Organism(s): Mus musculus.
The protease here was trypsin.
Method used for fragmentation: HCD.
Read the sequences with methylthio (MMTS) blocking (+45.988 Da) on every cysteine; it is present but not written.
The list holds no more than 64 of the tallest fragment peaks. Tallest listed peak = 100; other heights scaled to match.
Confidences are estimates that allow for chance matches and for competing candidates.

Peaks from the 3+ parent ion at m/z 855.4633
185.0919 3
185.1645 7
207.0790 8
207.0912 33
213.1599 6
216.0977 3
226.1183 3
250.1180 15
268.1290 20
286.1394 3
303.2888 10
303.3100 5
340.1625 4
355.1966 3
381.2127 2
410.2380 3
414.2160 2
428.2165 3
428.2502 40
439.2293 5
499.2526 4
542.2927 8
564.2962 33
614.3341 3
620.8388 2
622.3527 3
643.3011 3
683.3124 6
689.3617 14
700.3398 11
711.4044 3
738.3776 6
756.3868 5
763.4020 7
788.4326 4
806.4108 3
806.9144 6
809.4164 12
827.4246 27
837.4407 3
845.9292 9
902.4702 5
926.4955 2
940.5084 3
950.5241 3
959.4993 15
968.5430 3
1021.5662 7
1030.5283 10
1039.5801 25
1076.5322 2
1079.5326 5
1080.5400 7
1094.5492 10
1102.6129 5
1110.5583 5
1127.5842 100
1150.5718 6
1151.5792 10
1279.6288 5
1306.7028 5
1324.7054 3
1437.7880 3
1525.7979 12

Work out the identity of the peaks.
428.2502 -> y4 | 542.2927 -> y5 +N | 689.3617 -> y6 +F | 788.4326 -> y7 +V | 902.4702 -> y8 +N | 959.4993 -> y9 +G | 1030.5283 -> y10 +A | 1127.5842 -> y11 +P | 564.2962 -> y11++ | 620.8388 -> y12++ +L | 1525.7979 -> y15 +PST | 763.4020 -> y15++ | 213.1599 -> b2 +VL | 711.4044 -> b8 | 968.5430 -> b11 +GSL | 1039.5801 -> b12 +A | 1324.7054 -> b15 +PST | 1437.7880 -> b16 +L | 410.2380 -> y4-H2O | 1110.5583 -> y11-NH3 | 622.3527 -> b7-H2O | 837.4407 -> b10-H2O | 950.5241 -> b11-H2O | 1021.5662 -> b12-H2O | 1306.7028 -> b15-H2O | 185.1645 -> a2 | 185.0919 -> internal-PS | 216.0977 -> internal-AGS | 226.1183 -> internal-PAG | 268.1290 -> internal-PST-H2O | 286.1394 -> internal-PST | 340.1625 -> internal-PAGN | 355.1966 -> internal-LPSG | 428.2165 -> internal-PSGSV | 439.2293 -> internal-PAGNV | 499.2526 -> internal-PSGSVA

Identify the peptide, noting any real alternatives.
1. VLPSGSVAGSLAPSTLPAGNVFNPPSK (almost certain)

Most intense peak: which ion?
The ion observed at m/z 1127.5842 is y11. It represents the last 11 residues (PAGNVFNPPSK), charge 1+.

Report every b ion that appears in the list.
b2, b8, b11, b12, b15 and b16.

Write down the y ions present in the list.
y4, y5, y6, y7, y8, y9, y10, y11, y12 and y15.